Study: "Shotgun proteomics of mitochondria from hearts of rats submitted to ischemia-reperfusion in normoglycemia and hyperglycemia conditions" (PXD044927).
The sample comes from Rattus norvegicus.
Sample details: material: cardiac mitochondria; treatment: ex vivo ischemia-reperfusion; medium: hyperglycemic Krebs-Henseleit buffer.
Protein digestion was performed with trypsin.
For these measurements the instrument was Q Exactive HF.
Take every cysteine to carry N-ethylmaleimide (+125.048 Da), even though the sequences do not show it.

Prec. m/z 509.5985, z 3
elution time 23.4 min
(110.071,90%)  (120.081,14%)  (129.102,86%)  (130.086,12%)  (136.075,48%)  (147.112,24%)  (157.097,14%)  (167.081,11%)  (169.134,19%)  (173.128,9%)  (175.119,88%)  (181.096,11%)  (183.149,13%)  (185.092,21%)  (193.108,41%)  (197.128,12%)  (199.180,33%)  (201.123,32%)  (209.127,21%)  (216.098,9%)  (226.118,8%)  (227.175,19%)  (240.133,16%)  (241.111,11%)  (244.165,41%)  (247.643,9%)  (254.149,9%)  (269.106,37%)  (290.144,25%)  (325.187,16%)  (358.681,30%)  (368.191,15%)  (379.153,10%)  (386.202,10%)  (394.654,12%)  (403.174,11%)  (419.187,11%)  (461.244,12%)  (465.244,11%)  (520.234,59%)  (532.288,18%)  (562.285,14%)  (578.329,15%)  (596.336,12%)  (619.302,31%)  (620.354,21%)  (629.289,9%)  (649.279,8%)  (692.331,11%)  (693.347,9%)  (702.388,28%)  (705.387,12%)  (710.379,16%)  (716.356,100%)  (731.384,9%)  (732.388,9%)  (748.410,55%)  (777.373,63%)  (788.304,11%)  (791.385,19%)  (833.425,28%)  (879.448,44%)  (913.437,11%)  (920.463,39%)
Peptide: EKGAPLNTPVTEDR
Certainty: very strong
Calculated mass: 1525.7736 Da
Precursor mass error: +0.0 ppm
Share of listed intensity explained: 33%
Protein match: Electron transfer flavoprotein-ubiquinone oxidoreductase, mitochondrial (Etfdh, Q6UPE1)
Location: 132-145
Taxon: Rattus norvegicus
Precursor neutral mass: 1525.774 Da
Order not shown by the fragments: E1-A4, P5-L6
Peak identities: y1 = 175.119, b4-NH3^2+ = 185.092, internal GAP = 226.118, b2-H2O = 240.133, y2 = 290.144, internal PLN = 325.187, y6^2+ = 358.681, b4-H2O = 368.191, b4 = 386.202, y3 = 419.187, b5-H2O = 465.244, y4 = 520.234, y10-H2O^2+ = 562.285, b6-H2O = 578.329, b6 = 596.336, y5 = 619.302, b7-NH3 = 693.347, b7 = 710.379, y6 = 716.356, y8-H2O = 913.437